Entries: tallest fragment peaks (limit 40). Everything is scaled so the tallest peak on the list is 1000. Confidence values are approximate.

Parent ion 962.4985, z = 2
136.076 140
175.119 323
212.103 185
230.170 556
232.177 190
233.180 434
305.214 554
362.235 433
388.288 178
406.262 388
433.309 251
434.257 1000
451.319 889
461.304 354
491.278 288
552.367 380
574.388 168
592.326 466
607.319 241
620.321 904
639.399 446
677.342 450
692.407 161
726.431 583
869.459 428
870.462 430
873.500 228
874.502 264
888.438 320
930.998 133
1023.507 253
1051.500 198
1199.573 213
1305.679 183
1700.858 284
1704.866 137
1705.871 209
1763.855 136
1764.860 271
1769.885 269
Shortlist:
#1 (+304.21)-EGEGPNYFSSTK(+304.21) (high)
Calculated mass: 1922.9871 Da
Precursor error: -2.4 ppm
Intensity explained: 57%
Bond coverage: 10 of 11
Taxon: Rattus norvegicus
Neutral mass: 1922.982 Da
Peak identities: b1 at 434.26; b3 at 620.32; y1 at 451.32; y4 at 726.43; intact tag at 305.21; a3 at 592.33; b4 at 677.34; y3 at 639.40; a1 at 406.26; y2 at 552.37; b6 at 888.44; b2 at 491.28; a7 at 1023.51; y1-H2O at 433.31; y5 at 873.50; b7 at 1051.50; int PN at 212.10; Y immonium at 136.08

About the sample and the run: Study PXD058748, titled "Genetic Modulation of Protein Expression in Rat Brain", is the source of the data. This one is from Rattus norvegicus. Experimental condition: material: whole brain. Digestion enzyme: trypsin. Spectra from Orbitrap Fusion, fragmentation method HCD.